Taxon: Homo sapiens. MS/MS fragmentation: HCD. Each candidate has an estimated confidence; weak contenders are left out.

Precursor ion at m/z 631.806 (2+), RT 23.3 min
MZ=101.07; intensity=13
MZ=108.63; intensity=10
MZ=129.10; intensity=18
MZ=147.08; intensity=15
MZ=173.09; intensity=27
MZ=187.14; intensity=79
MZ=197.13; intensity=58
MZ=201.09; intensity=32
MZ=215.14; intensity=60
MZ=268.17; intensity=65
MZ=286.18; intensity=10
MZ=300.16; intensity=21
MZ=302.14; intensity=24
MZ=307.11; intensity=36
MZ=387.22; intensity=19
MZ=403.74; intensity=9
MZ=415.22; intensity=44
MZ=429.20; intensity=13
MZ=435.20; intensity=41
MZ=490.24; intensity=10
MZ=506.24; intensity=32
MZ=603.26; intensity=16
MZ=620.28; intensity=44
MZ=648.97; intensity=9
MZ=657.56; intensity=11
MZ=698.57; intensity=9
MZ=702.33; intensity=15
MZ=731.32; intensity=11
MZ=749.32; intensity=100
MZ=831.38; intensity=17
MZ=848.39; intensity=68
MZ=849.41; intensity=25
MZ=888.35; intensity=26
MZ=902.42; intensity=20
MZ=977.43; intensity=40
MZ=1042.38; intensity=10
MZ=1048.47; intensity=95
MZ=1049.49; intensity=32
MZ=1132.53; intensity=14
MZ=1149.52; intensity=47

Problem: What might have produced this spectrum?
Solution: LTAEVENAKC[+57.0215]Q (confident)

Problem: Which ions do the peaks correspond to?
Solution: 147.08: y1, 307.11: y2, 435.20: y3, 506.24: y4, 620.28: y5, 749.32: y6, 848.39: y7, 977.43: y8, 1048.47: y9, 1149.52: y10, 215.14: b2, 286.18: b3, 415.22: b4, 731.32: y6-H2O, 197.13: b2-H2O, 268.17: b3-H2O, 187.14: a2, 387.22: a4, 173.09: int(TA), 201.09: int(AE), 300.16: int(AEV), 302.14: int(TAE), 429.20: int(AEVE), 101.07: imm(Q)

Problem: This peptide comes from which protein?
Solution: Keratin, type II cuticular Hb3 (KRT83, P78385), residues 337 to 347 (not unique: other genes encoding it, 3).

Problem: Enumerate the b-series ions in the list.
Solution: b2, b3 and b4.